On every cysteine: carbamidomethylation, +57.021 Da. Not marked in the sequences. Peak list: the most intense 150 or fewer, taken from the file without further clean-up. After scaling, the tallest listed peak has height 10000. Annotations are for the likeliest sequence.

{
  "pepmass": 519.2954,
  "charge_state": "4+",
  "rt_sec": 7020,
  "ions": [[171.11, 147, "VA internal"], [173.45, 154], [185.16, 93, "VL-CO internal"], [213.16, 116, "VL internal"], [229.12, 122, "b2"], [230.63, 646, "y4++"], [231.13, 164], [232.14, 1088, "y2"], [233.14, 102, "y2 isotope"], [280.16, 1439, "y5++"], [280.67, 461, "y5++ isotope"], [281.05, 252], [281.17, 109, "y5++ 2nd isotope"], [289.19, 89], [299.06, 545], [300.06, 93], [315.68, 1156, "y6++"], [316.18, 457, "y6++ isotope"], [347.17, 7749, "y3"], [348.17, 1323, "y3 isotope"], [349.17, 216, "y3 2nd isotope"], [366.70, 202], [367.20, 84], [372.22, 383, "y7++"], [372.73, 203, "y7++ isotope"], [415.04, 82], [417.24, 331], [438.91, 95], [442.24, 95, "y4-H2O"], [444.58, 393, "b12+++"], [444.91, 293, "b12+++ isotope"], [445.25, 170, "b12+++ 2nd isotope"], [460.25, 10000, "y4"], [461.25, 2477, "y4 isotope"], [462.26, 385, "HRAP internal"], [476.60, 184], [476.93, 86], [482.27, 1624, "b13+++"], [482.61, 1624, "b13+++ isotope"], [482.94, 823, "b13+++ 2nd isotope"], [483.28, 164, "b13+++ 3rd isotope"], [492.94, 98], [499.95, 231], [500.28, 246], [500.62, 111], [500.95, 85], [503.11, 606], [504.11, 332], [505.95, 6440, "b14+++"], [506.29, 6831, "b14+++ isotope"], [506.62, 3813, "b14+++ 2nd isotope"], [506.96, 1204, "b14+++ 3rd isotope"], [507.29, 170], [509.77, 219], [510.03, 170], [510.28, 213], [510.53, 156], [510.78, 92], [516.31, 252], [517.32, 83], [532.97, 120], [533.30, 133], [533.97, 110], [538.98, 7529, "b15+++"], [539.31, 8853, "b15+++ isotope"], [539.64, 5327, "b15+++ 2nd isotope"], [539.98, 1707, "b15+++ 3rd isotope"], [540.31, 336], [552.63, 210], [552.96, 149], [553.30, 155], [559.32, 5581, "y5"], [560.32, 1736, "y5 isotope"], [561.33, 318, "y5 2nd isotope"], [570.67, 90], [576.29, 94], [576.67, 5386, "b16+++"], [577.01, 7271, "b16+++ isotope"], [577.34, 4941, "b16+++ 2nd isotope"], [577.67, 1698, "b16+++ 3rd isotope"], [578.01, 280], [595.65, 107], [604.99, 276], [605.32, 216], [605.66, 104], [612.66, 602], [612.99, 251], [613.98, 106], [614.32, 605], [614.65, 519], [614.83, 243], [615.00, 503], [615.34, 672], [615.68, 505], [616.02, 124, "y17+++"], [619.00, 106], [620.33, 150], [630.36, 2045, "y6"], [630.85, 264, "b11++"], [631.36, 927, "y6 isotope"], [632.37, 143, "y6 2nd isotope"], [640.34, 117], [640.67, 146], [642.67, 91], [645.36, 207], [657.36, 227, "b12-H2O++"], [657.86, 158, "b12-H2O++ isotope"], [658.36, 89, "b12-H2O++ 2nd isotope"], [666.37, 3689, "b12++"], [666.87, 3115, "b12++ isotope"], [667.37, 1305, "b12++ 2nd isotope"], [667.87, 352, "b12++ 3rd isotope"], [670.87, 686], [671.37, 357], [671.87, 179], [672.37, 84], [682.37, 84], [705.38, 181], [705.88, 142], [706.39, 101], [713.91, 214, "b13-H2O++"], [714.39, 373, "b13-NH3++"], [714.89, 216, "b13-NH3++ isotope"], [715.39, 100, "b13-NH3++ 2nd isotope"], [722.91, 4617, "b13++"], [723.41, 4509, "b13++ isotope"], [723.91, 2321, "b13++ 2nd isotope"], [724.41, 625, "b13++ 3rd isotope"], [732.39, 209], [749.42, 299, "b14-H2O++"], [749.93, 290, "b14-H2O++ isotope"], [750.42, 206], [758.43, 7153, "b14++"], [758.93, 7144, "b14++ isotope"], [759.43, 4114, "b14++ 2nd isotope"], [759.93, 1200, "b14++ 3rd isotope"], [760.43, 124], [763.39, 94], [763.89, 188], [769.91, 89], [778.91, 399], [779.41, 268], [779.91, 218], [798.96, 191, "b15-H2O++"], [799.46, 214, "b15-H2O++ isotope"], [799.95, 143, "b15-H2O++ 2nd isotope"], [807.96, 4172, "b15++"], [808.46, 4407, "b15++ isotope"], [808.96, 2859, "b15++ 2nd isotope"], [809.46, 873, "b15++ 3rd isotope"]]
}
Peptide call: EVQLMHRAPVVAIAVLDGR
Confidence in the match: probable
Explained intensity: 91%
Bond coverage: 8 of 18
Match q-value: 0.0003
Protein: Lethal(2) giant larvae protein homolog 1 (Llgl1, Q80Y17)
Organism: Mus musculus
Measured neutral mass: 2073.152 Da

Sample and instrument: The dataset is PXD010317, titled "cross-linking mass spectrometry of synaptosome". Organism(s): Mus musculus. Recorded for this sample: run type: fraction series; strain: C57BL/6; material: hippocampus; extract: synaptosome fraction; treatment: DSSO cross-linking; fraction: SCX fraction 18. The enzyme used for digestion was trypsin. Setup: LTQ Orbitrap Elite, CID.